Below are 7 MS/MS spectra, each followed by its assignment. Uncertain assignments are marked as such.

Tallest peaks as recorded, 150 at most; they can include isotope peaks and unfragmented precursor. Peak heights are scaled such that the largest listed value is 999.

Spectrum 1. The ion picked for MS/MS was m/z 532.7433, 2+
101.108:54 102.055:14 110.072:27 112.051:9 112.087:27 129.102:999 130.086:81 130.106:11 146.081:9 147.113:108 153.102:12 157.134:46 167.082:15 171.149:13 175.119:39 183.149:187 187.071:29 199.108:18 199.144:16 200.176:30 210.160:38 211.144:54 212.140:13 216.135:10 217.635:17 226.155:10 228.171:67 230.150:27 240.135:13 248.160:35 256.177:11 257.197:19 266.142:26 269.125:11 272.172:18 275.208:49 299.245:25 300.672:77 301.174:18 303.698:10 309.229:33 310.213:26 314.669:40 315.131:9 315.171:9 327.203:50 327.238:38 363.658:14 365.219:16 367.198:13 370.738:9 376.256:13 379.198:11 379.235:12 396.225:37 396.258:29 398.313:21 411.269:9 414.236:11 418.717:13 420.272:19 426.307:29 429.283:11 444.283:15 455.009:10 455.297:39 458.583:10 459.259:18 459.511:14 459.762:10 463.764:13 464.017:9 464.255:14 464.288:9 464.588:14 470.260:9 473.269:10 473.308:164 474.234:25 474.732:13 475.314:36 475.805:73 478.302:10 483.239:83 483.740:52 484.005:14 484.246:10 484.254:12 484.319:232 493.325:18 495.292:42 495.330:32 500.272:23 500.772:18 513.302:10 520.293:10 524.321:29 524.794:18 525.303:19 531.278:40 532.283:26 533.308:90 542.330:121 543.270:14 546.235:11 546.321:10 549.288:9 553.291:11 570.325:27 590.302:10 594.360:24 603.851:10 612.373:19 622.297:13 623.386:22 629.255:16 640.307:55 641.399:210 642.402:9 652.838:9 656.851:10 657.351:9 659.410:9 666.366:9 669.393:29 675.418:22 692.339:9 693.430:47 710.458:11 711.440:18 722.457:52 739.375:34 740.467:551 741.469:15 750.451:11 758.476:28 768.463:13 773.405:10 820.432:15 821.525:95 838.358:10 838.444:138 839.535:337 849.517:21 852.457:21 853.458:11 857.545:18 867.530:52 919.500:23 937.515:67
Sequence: unassigned
Neutral mass: 1063.472 Da

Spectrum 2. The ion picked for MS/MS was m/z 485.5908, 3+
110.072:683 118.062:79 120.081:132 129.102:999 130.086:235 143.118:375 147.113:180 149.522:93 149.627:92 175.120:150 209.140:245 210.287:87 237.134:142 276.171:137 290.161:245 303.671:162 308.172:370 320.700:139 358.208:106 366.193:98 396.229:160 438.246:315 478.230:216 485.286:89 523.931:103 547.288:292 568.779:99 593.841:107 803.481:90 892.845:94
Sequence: unidentified
Neutral mass: 1453.751 Da

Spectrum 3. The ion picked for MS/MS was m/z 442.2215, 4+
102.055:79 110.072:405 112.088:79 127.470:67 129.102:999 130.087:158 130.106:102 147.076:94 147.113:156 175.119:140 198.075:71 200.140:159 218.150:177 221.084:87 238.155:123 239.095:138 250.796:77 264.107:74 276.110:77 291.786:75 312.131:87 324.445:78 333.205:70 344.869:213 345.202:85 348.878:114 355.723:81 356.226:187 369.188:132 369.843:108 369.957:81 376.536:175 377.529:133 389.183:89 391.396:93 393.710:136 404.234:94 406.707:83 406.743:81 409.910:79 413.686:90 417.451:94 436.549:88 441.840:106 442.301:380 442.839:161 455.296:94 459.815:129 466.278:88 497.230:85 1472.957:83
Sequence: not identified
Neutral mass: 1764.857 Da

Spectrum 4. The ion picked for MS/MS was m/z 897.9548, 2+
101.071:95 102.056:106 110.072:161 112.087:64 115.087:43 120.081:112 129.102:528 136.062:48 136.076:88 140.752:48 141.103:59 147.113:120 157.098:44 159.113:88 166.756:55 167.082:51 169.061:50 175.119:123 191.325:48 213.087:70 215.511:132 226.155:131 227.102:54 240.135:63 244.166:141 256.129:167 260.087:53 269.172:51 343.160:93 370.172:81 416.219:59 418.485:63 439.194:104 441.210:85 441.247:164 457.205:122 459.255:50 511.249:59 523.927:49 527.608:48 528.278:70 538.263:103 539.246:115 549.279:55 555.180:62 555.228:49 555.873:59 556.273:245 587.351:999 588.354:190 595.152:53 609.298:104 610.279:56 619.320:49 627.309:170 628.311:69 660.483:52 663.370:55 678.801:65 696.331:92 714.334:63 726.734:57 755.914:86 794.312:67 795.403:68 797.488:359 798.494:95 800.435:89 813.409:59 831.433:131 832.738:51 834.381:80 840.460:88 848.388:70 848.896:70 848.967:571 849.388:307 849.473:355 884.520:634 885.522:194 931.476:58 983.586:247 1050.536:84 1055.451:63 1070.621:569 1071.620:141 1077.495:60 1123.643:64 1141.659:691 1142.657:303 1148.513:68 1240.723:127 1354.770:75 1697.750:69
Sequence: SVS(ph)SNVASVSPIPAGSKK (confidence 50%); or SVSS(ph)NVASVSPIPAGSKK (confidence 25%); or S(ph)VSSNVASVSPIPAGSKK (confidence 20%)
Too few site-determining ions to place the modification firmly.
Source protein: Cytoplasmic dynein 1 light intermediate chain 1 (DYNC1LI1, Q9Y6G9); Taxon: Homo sapiens; Neutral mass: 1793.895 Da
Peak assignments for the leading candidate: 147.113 y1, 587.351 y6, 797.488 y8, 884.520 y9, 983.586 y10, 1070.621 y11, 1141.659 y12, 1240.723 y13, 1354.770 y14, 555.180 b5, 129.102 y1-H2O, 1123.643 y12-H2O, 755.914 y16-H3PO4 2+, 256.129 b3-H3PO4, 343.160 b4-H3PO4, 457.205 b5-H3PO4, 556.273 b6-H3PO4, 627.309 b7-H3PO4, 794.312 b8-H2O, 813.409 b9-H3PO4, 159.113 a2, 848.967 precursor-H3PO4 2+, 441.247 PAGSK internal, 588.354 y6 isotope, 628.311 b7-H3PO4 isotope, 798.494 y8 isotope, 849.473 precursor-H3PO4 2+ isotope, 885.522 y9 isotope, 1071.620 y11 isotope, 1142.657 y12 isotope

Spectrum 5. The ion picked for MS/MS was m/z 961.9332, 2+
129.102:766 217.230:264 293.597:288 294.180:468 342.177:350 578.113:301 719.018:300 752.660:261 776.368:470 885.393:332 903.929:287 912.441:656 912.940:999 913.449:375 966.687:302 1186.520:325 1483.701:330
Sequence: not identified
Neutral mass: 1921.852 Da

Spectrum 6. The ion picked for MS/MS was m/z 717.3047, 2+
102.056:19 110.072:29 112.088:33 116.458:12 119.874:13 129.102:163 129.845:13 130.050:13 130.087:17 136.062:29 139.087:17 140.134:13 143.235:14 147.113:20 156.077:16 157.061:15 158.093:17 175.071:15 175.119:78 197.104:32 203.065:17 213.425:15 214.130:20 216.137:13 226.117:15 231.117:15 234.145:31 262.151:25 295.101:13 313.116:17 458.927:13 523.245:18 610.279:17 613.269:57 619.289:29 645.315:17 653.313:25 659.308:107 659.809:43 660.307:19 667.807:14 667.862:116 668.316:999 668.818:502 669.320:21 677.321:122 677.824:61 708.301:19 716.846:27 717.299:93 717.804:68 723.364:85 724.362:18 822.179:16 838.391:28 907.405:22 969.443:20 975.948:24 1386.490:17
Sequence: no confident match
Neutral mass: 1432.595 Da

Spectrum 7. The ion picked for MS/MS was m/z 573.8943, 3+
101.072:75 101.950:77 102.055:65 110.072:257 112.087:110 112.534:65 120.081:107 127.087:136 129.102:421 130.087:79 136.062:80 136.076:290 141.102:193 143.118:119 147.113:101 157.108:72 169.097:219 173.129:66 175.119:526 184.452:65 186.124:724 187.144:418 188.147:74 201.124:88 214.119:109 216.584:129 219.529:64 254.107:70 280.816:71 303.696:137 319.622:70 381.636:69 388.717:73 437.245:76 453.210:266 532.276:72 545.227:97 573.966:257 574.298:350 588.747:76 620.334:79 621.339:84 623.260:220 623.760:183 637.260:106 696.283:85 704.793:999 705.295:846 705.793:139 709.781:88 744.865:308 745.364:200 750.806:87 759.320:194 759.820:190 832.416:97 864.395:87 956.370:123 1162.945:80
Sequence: NVYS(ph)SSRYDDYDR (confidence 90%); or NVYSS(ph)SRYDDYDR (confidence 5%)
Too few site-determining ions to place the modification firmly.
Calculated mass: 1718.6574 Da; Backbone bonds with an ion: 4 of 12; Source protein: Serine/arginine-rich splicing factor 10 (SRSF10, O75494); Taxon: Homo sapiens; Neutral mass: 1718.661 Da
Peak assignments for the leading candidate: 175.119 y1, 453.210 y3, 588.747 y9 2+, 214.119 b2, 157.108 y1-H2O, 623.260 y10-H3PO4 2+, 704.793 y11-H3PO4 2+, 186.124 a2, 112.087 imm(R-NH3), 136.076 imm(Y), 623.760 y10-H3PO4 2+ isotope, 705.295 y11-H3PO4 2+ isotope, 705.793 y11-H3PO4 2+ 2nd isotope

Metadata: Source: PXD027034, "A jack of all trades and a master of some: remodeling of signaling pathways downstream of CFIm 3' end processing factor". Sample species: Homo sapiens. Source instrument: Q Exactive HF.